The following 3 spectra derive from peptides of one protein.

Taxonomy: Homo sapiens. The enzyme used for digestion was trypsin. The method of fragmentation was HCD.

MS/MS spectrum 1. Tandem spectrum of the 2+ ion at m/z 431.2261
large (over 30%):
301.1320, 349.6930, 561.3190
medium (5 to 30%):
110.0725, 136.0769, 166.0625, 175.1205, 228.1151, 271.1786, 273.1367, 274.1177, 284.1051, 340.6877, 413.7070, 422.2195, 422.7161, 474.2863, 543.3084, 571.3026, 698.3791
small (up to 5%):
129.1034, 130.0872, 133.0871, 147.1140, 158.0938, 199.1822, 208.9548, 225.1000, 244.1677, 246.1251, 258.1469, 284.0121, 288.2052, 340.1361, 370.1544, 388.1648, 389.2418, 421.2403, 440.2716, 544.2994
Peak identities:
ion	m/z
y1	175.1205
y2	288.2052
y3	474.2863
y4	561.3190
y5	698.3791
y5^2	349.6930
b2	301.1320
b3	388.1648
y1-NH3	158.0938
y2-NH3	271.1786
y4-H2O	543.3084
y5-H2O^2	340.6877
b3-H2O	370.1544
a2	273.1367
prec-H2O^2	422.2195
prec-NH3^2	422.7161
int HS	225.1000
imm. H	110.0725
imm. Y	136.0769
ID: YHSWLR, 99%

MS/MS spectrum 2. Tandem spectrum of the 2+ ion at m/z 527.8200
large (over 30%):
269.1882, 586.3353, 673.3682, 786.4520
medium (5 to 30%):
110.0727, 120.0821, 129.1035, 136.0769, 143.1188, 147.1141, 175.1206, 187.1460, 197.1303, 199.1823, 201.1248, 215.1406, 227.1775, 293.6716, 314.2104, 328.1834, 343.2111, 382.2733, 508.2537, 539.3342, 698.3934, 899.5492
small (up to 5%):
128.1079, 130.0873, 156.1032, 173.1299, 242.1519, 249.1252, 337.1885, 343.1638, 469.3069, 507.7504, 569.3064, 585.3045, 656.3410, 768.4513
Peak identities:
ion	m/z
y1	175.1206
y5	586.3353
y5^2	293.6716
y6	673.3682
y6^2	337.1885
y7	786.4520
b1	156.1032
b2	269.1882
b3	382.2733
b4	469.3069
y5-NH3	569.3064
y6-NH3	656.3410
y6-H2O^2	328.1834
a1	128.1079
int LS-CO	173.1299
int LL-CO	199.1823
int LS	201.1248
int LL	227.1775
int LLS	314.2104
ID: (ac)-LLLSPSVQR, 99%

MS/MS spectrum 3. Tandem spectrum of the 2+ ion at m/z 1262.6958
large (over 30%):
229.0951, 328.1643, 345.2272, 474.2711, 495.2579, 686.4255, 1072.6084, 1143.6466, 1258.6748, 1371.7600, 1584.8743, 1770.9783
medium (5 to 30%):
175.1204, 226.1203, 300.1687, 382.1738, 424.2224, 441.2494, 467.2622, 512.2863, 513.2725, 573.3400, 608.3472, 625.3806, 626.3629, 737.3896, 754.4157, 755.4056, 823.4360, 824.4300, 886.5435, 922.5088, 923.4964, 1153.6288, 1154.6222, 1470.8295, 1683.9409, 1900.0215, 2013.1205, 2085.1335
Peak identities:
ion	m/z
y1	175.1204
y3	345.2272
y4	474.2711
y5	573.3400
y6	686.4255
y8	886.5435
y10	1072.6084
y11	1143.6466
y12	1258.6748
y13	1371.7600
y14	1470.8295
y15	1584.8743
y16	1683.9409
y17	1770.9783
y18	1900.0215
y19	2013.1205
b3	229.0951
b4	328.1643
b5	441.2494
b6	512.2863
b8	754.4157
b12	1153.6288
b5-NH3	424.2224
b6-NH3	495.2579
b7-NH3	608.3472
b8-NH3	737.3896
b9-H2O	823.4360
b9-NH3	824.4300
b10-H2O	922.5088
b10-NH3	923.4964
a4	300.1687
b12 iso1	1154.6222
ID: NGGVIALESVNVIDAGETVLVEGLR, 99%

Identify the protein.
Probable N-acetyltransferase 16 (NAT16, Q8N8M0).

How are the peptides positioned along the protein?
YHSWLR (84-89), NGGVIALESVNVIDAGETVLVEGLR (101-125), LLLSPSVQR (226-234).

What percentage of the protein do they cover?
Together they cover 40 out of 369 residues (11%).